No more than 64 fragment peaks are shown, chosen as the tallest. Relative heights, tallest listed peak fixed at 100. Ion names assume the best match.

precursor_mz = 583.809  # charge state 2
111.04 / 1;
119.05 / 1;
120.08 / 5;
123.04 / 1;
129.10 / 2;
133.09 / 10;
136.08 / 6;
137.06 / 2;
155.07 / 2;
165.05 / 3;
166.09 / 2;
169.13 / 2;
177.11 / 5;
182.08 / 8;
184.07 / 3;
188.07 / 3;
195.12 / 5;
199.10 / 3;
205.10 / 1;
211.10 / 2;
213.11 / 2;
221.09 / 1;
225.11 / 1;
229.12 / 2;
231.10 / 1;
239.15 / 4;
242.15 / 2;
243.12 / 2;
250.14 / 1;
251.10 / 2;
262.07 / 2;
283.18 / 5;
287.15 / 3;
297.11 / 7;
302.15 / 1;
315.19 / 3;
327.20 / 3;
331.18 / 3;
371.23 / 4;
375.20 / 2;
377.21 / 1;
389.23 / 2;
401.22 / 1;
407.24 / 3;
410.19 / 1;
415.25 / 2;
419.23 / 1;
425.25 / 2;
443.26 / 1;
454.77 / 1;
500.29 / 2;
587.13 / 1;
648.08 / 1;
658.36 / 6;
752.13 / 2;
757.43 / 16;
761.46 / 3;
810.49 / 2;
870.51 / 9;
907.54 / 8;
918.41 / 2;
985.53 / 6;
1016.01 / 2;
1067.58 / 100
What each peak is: 182.08 -> y1+ | 297.11 -> y2+ | 410.19 -> y3+ | 658.36 -> b6+ | 757.43 -> b7+ | 870.51 -> b8+ | 985.53 -> b9+ | 377.21 -> a3+ | 302.15 -> internal FGP | 401.22 -> internal FGPV | 120.08 -> imm(F) | 136.08 -> imm(Y)
Best candidate: KEFGPVVIDY
P(correct): 90%
Modified residues: none
Monoisotopic mass: 1165.6019 Da
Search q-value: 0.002
Organism: Homo sapiens
Neutral mass: 1165.603 Da

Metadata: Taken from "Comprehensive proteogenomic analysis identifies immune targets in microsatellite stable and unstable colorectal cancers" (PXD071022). This sample is of Homo sapiens origin. Recorded for this sample: material: primary tumor tissue (sigmoid colon); clinical group: colon adenocarcinoma; extract: HLA class I peptides (W6/32 immunoprecipitation). The workflow contained no protease digestion step. Data acquired on Orbitrap Ascend.